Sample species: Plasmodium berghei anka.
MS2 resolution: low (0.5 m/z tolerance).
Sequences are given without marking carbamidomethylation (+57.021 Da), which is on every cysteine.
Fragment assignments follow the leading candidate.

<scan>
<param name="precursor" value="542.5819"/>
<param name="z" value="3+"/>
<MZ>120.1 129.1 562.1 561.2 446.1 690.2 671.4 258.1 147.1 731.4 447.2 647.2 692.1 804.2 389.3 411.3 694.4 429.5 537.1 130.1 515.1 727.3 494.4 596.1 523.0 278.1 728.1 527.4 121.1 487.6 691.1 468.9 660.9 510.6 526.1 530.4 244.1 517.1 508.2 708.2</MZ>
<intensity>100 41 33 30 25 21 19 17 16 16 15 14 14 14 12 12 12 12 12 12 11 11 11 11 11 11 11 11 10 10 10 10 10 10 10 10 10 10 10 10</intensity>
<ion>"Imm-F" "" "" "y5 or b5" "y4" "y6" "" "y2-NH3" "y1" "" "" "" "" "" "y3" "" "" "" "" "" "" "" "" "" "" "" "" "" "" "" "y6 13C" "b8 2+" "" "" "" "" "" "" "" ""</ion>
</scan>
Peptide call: FGNKNFNNEN(+0.98)GNQK
Est. probability: 90%
Alternative assignments: nothing close
Modifications: deamidation on N10; Molecular formula: C68H100N22O25